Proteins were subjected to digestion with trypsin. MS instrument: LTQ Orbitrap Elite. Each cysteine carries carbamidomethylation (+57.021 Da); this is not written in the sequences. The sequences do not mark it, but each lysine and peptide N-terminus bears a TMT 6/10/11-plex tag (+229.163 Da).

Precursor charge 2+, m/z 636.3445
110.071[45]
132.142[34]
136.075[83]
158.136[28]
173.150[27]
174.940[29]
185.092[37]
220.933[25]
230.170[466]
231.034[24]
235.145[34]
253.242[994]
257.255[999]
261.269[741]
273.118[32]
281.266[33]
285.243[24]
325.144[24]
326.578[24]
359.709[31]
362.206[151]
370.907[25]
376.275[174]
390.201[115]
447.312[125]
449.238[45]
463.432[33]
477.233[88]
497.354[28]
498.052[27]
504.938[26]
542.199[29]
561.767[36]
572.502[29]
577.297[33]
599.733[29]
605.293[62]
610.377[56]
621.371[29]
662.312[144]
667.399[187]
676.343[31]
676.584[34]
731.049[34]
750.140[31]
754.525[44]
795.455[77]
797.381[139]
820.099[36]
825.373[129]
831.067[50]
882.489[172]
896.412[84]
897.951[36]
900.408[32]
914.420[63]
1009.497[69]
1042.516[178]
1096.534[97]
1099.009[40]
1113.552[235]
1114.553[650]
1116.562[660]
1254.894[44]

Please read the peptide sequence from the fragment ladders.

The precursor appears at m/z 636.3445 with charge 2+; its neutral mass is 1270.674 Da.

y ladder as read from the C-terminus, with water plus a proton (19.018) as the base:
y1 376.275: +357.257 = K(+229.16)
y2 447.312: +71.037 = A
y3 610.377: +163.065 = Y
y4 667.399: +57.022 = G
y5 795.455: +128.056 = Q
y6 882.489: +87.034 = S
How far from the last y ion to MH+? 389.19 = C(+57.02) with the terminal +229.16

b series | from N-terminus | start H+ (1.007):
b1 390.201: +389.194 = C(+57.02) with the terminal +229.16
b2 477.233: +87.032 = S
b3 605.293: +128.060 = Q
b4 662.312: +57.019 = G
b5 825.373: +163.061 = Y
b6 896.412: +71.039 = A
MH+ less water exceeds the last b ion by 357.26, corresponding to K(+229.16)

So the match is CSQGYAK, and its mass works out to 1270.675 Da.

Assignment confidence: 99%
Peak labels:
136.075: imm. Y
230.170: tag ion
273.118: internal SQG
362.206: a1
376.275: y1
390.201: b1
447.312: y2
449.238: a2
477.233: b2
577.297: a3
605.293: b3
610.377: y3
662.312: b4
667.399: y4
795.455: y5
797.381: a5
825.373: b5
882.489: y6
896.412: b6